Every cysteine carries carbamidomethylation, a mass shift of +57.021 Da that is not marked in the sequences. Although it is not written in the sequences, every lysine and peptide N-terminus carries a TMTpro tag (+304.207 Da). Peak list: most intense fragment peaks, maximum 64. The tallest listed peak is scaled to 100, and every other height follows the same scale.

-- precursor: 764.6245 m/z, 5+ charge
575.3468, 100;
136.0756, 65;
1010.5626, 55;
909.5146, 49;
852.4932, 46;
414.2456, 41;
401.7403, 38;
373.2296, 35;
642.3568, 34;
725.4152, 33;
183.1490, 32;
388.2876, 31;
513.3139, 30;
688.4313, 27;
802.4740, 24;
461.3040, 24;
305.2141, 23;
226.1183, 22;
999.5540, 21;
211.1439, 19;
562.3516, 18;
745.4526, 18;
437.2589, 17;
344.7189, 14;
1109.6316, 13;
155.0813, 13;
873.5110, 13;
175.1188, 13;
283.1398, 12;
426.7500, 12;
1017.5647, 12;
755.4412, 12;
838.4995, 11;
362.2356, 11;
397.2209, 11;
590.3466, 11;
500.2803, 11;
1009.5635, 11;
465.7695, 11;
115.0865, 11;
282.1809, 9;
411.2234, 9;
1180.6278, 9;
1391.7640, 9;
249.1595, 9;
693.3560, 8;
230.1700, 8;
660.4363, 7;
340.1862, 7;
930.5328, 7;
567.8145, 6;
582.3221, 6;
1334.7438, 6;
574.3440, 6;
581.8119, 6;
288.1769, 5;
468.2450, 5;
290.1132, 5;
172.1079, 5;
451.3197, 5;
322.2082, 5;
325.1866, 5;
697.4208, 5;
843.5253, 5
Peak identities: {"175.1188": "y1 +R", "414.2456": "y4 +PAA", "513.3139": "y5 +V", "642.3568": "y6 +E", "755.4412": "y7 +I", "852.4932": "y8 +P", "426.7500": "y8²⁺", "909.5146": "y9 +G", "1010.5626": "y10 +T", "1109.6316": "y11 +V", "1334.7438": "y13 +PQ", "1391.7640": "y14 +G", "362.2356": "b1 +G", "461.3040": "b2 +V", "575.3468": "b3 +N", "688.4313": "b4 +I", "745.4526": "b5 +G", "802.4740": "b6 +G", "873.5110": "b7 +A", "930.5328": "b8 +G", "1017.5647": "b9 +S", "1180.6278": "b10 +Y", "1009.5635": "b14²⁺", "397.2209": "y4-NH3", "999.5540": "b9-H2O", "660.4363": "a4", "155.0813": "internal GP", "183.1490": "internal PL-CO", "211.1439": "internal PL", "226.1183": "internal PQ", "282.1809": "internal PLA", "283.1398": "internal GPQ", "325.1866": "internal PQV", "340.1862": "internal PIE", "411.2234": "internal PLAE", "468.2450": "internal PLAEG", "562.3516": "internal EK", "725.4152": "internal YEK", "838.4995": "internal IYEK", "136.0756": "imm Y", "305.2141": "tag ion"}
Best match: GVNIGGAGSYIYEKPLAEGPQVTGPIEVPAAR
Match confidence: firm, 99%
Molecular formula: C160[13C]14H278N40[15N]4O51
Calculated monoisotopic mass: 3818.0864 Da
Matched intensity: 77%
Backbone bonds with an ion: 22 of 31
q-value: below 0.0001
Neutral mass: 3818.086 Da
Order not fixed by the main ion series: I11-K14, P15-E18, P20-Q21, P29-A31

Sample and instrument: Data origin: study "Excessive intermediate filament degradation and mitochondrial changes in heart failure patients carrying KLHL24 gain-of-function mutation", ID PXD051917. In terms of species, the sample is from Homo sapiens. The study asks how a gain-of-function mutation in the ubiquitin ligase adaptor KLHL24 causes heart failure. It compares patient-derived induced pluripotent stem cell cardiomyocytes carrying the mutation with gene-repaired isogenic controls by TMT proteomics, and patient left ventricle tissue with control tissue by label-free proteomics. Peptides were generated by digestion with trypsin. Instrument used: Orbitrap Exploris 480. Fragmentation used: HCD.